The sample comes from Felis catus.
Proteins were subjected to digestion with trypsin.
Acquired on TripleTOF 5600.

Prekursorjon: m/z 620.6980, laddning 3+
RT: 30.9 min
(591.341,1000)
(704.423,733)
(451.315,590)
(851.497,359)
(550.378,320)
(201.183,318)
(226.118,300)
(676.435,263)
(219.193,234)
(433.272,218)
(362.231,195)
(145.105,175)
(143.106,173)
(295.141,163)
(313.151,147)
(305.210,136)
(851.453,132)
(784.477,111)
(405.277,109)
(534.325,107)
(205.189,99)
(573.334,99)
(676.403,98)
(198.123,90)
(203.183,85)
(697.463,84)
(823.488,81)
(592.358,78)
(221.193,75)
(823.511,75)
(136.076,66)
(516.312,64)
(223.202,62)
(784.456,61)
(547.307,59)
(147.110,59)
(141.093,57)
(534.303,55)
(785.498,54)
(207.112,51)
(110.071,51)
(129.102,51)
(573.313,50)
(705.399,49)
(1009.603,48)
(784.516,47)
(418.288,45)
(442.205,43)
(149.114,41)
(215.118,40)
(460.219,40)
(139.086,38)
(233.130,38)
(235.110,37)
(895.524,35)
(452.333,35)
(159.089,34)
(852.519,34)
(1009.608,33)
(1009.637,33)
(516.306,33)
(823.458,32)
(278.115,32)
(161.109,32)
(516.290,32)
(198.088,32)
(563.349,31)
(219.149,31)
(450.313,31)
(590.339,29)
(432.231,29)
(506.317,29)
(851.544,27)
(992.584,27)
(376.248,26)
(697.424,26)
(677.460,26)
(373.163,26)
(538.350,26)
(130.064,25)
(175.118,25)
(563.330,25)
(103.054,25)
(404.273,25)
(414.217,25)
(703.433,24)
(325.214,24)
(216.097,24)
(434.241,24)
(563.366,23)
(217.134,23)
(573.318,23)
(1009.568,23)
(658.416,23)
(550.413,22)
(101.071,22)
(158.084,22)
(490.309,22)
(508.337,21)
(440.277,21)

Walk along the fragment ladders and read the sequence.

The precursor at m/z 620.6980, charge 3+, has a neutral mass of 1859.072 Da.

y series, read from the C-terminus, beginning at water plus a proton (19.018):
y1 451.315: +432.297 = K(+304.21)
y2 550.378: +99.063 = V
y3 697.463: +147.085 = F
y4 784.477: +87.014 = S
y6 1009.603: +225.126 = possibly P + Q
Gap between the last y ion and the whole peptide (MH+): 850.48 = an unassigned stretch

b ladder, read from the N-terminal end, beginning with a proton (1.007):
b1 362.231: +361.224 = G with the terminal +304.21
b2 433.272: +71.041 = A
b3 534.325: +101.053 = T
b4 591.341: +57.016 = G
b5 704.423: +113.082 = L/I
b6 851.497: +147.074 = F

The steps fix (itraq8)-GATGLF<gap 225.126>SFVK(itraq8), where a mass stands for residues that they leave open. Any L could be I.

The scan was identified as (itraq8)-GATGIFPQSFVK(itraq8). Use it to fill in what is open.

225.126 = PQ (calculated 225.111)
Peptide mass: 1859.077 Da (calculated).

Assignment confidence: 0.99
Fragment annotation:
  451.32 y1
  550.38 y2
  697.46 y3
  784.48 y4
  1009.60 y6
  362.23 b1
  433.27 b2
  534.33 b3
  591.34 b4
  704.42 b5
  851.50 b6
  895.52 y5-17
  992.58 y6-17
  705.40 y10-18^2+
  516.31 b3-18
  573.33 b4-18
  405.28 a2
  506.32 a3
  563.35 a4
  676.44 a5
  198.09 int QS-18
  198.12 int PQ-28
  207.11 int SF-28
  216.10 int QS
  226.12 int PQ
  235.11 int SF
  295.14 int PQS-18
  313.15 int PQS
  460.22 int FPQS
  101.07 immonium Q
  305.21 whole tag